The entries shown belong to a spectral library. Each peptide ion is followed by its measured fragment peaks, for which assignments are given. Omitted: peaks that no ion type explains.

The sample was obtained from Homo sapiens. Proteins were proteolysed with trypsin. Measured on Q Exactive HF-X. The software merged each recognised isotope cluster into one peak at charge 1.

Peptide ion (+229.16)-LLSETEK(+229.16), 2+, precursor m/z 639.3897
230.17		100.0 whole tag
315.26		9.7 a1
343.25		16.4 b1
376.28		11.6 y1
456.34		5.9 b2
543.37		2.5 b3
606.37		4.1 y3
672.41		3.6 b4
735.41		2.2 y4
822.44		6.2 y5
935.53		4.9 y6
1277.77		29.1 prec
Certainty: 95%

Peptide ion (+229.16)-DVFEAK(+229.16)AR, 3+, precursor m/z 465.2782
102.06		12.4 immonium E
112.09		6.3 immonium R-NH3
120.08		20.3 immonium F
158.09		9.1 y1-NH3
175.12		37.1 y1
230.17		100.0 whole tag
345.20		12.5 b1
416.27		4.3 a2
444.27		12.4 b2
591.34		7.5 b3
674.45		10.3 y4
720.38		4.1 b4
Certainty: 95%

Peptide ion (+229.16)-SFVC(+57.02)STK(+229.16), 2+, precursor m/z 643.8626
120.08		5.2 immonium F
133.04		5.4 immonium C(cam)
230.17		100.0 whole tag
289.21		9.5 a1
317.20		24.3 b1
376.28		20.2 y1
436.28		10.8 a2
446.26		3.1 b2-H2O
464.27		24.4 b2
477.32		9.2 y2
535.35		7.7 a3
563.34		13.8 b3
564.36		11.5 y3
634.86		2.5 prec-H2O^2
695.38		4.6 a4
723.37		7.1 b4
724.39		19.9 y4
810.40		4.9 b5
823.46		7.5 y5
883.46		2.1 a6
911.45		2.8 b6
970.52		6.1 y6
1286.72		70.3 prec
Certainty: 99%

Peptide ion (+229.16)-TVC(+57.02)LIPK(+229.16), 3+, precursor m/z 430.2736
133.04		15.8 immonium C(cam)
230.17		35.4 whole tag
237.17		14.8 y2^2
303.22		3.7 a1
331.22		20.3 b1
376.28		30.6 y1
402.29		28.3 a2
412.28		5.9 b2-H2O
473.33		100.0 y2
562.32		16.1 a3
590.32		72.6 b3
675.41		13.9 a4
703.40		21.1 b4
Certainty: 95%

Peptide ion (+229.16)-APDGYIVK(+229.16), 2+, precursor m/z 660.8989
136.08		4.8 immonium Y
213.09		1.7 int PD
230.17		100.0 whole tag
270.11		3.3 int PDG
273.21		27.6 a1
301.21		29.9 b1
334.18		1.5 int GYI
376.28		29.2 y1
398.26		2.2 b2
433.17		5.2 int PDGY
475.35		15.9 y2
513.29		30.0 b3
546.26		3.5 int PDGYI
570.31		1.4 b4
588.43		6.2 y3
645.33		2.8 int PDGYIV
705.38		1.8 a5
733.38		2.6 b5
808.52		22.8 y5
846.46		3.6 b6
923.54		9.4 y6
1002.58		1.7 y7-H2O
1020.59		18.7 y7
1320.80		27.7 prec
Certainty: 99%